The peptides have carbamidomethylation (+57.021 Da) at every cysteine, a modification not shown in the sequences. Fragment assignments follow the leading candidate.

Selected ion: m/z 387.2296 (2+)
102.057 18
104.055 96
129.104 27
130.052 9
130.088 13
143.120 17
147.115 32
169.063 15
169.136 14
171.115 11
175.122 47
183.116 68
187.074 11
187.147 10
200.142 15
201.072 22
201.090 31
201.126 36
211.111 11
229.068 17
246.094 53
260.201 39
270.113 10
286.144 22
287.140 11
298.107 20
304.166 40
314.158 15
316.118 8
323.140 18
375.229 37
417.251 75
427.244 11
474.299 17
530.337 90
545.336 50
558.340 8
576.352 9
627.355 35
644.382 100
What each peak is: 102.057 is a1+, 129.104 is y1-H2O+, 130.088 is y1-NH3+, 147.115 is y1+, 201.126 is a2+, 211.111 is b2-H2O+, 260.201 is y2+, 286.144 is internal AVD, 375.229 is y3+, 474.299 is y4+, 545.336 is y5+
Interpretation: EVAVDLK
Estimated confidence: 0.99
Close rivals: -
Mods: none | Formula: C34H60N8O12 | Theoretical neutral mass: 772.4331 Da | Mass error: +14.9 ppm | Share of listed intensity explained: 25% | Backbone bonds with an ion: 5 of 6 | Taxon: Brochothrix thermosphacta

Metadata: Recorded for this sample: material: bacterial cells; medium: meat simulation medium; time: exponential growth phase. Protease: trypsin. Instrument: Q Exactive HF-X; fragmentation: HCD.